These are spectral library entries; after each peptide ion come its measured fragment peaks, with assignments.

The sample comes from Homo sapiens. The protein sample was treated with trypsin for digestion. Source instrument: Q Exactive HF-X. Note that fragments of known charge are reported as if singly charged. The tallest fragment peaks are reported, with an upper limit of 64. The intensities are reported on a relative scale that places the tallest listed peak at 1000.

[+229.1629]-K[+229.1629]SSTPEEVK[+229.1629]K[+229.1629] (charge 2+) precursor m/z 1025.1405
#1 mz:2049.280 int:1000 "precursor"
#2 mz:1893.155 int:166
#3 mz:230.171 int:133 "tag ion"
#4 mz:1891.149 int:76
#5 mz:1187.743 int:65 "y6"
#6 mz:587.430 int:54 "b1"
#7 mz:2031.268 int:46
#8 mz:2005.253 int:41
#9 mz:1462.855 int:39 "y9"
#10 mz:1674.008 int:37 "b9"
#11 mz:1895.161 int:35
#12 mz:376.277 int:35 "y1"
#13 mz:1820.113 int:33
#14 mz:862.542 int:31 "b4"
#15 mz:733.537 int:30 "y2"
#16 mz:1217.680 int:30 "b7"
#17 mz:832.604 int:25 "y3"
#18 mz:1874.131 int:24
#19 mz:1692.021 int:20
#20 mz:834.548 int:17 "a4"
#21 mz:1877.138 int:17
#22 mz:961.647 int:16 "y4"
#23 mz:674.462 int:15 "b2"
#24 mz:1316.749 int:15 "b8"
#25 mz:559.435 int:15 "a1"
#26 mz:761.495 int:14 "b3"
#27 mz:1375.822 int:14 "y8"
#28 mz:1088.640 int:13 "b6"
#29 mz:155.126 int:12
#30 mz:173.150 int:11
#31 mz:156.123 int:11
#32 mz:1288.791 int:11 "y7"
#33 mz:1646.013 int:11 "a9"
#34 mz:158.136 int:10
Certainty: confident, 99%

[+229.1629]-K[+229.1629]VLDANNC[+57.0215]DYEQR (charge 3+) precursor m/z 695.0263
#1 mz:914.609 int:1000 "b4"
#2 mz:2622.466 int:584
#3 mz:2084.070 int:554
#4 mz:230.171 int:485 "tag ion"
#5 mz:1488.792 int:402 "b9"
#6 mz:303.178 int:394 "y2"
#7 mz:175.119 int:364 "y1"
#8 mz:595.285 int:335 "y4"
#9 mz:1927.951 int:289
#10 mz:658.503 int:271 "a2"
#11 mz:686.497 int:252 "b2"
#12 mz:587.430 int:232 "b1"
#13 mz:1169.468 int:227 "y9"
#14 mz:1099.690 int:219 "b6"
#15 mz:2067.046 int:212
#16 mz:559.435 int:208 "a1"
#17 mz:2604.438 int:180
#18 mz:1471.766 int:170 "b9-NH3"
#19 mz:136.076 int:164 "immonium Y"
#20 mz:1213.732 int:148 "b7"
#21 mz:799.582 int:141 "b3"
#22 mz:1925.945 int:125
#23 mz:771.587 int:125 "a3"
#24 mz:2469.349 int:113
#25 mz:286.152 int:88 "y2-NH3"
#26 mz:2450.351 int:85
#27 mz:1910.925 int:82
#28 mz:2464.334 int:80
#29 mz:2607.444 int:79
#30 mz:1284.493 int:77 "y10"
#31 mz:1906.021 int:74
#32 mz:1622.901 int:73
#33 mz:842.625 int:71
#34 mz:710.312 int:69 "y5"
#35 mz:824.407 int:69
#36 mz:760.492 int:68
#37 mz:757.484 int:68
#38 mz:158.093 int:67 "y1-NH3"
#39 mz:493.829 int:67 "b5++ M+1"
#40 mz:432.310 int:63
#41 mz:112.087 int:60 "immonium R-NH3"
#42 mz:2579.434 int:60
#43 mz:1345.766 int:59
#44 mz:870.344 int:58 "y6"
#45 mz:173.150 int:58
#46 mz:1071.694 int:57 "a6"
#47 mz:2576.471 int:57
#48 mz:329.240 int:56
#49 mz:493.327 int:56 "b5++"
#50 mz:984.386 int:52 "y7"
#51 mz:1374.773 int:51
#52 mz:2561.424 int:50
#53 mz:2447.309 int:50
#54 mz:2452.312 int:50
#55 mz:301.244 int:47
#56 mz:1497.648 int:45
#57 mz:1908.922 int:44
#58 mz:1773.831 int:43
#59 mz:430.302 int:43
#60 mz:269.125 int:43
#61 mz:1098.432 int:43 "y8"
#62 mz:529.371 int:42
#63 mz:846.582 int:41
#64 mz:1993.047 int:41
Certainty: confident, 99%